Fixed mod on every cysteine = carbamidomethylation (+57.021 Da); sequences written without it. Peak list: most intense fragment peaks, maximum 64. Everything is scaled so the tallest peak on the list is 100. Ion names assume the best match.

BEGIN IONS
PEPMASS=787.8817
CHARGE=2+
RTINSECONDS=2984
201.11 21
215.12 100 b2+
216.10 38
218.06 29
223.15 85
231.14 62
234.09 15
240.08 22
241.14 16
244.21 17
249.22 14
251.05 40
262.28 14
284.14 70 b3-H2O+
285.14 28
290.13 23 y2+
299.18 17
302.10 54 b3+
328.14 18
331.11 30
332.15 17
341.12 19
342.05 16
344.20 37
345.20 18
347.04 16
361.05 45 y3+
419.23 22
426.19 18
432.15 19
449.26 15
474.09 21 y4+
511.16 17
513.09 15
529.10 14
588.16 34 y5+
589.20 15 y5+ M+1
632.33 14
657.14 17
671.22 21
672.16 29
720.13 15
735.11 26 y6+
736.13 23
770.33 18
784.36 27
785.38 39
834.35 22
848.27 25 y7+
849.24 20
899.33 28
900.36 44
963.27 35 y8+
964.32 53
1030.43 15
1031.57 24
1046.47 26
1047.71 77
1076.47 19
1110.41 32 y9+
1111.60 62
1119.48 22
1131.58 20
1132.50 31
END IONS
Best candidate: TLSYFDIM[Oxidation]NLADR 99%
Modified residues: oxidation on M8 | Molecular formula: C69H107N17O23S | Precursor error: +2.7 ppm | Matched intensity: 26% | Backbone bonds with an ion: 10 of 12 | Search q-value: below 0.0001 | Protein: Cephalosporin-C deacetylase (cah, P94388) | Position in protein: 244-256 | Order not shown by the fragments: T1-L2, D12-R13

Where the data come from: Sample species: Bacillus subtilis subsp. subtilis NCIB 3610 = ATCC 6051 = DSM 10. Sample conditions: strain: NCIB 3610; material: pellicle biofilm cells; time: 28 h. Protease: trypsin. Note that fragmentation was by HCD. Low-resolution MS/MS; allow 0.5 m/z on fragment masses.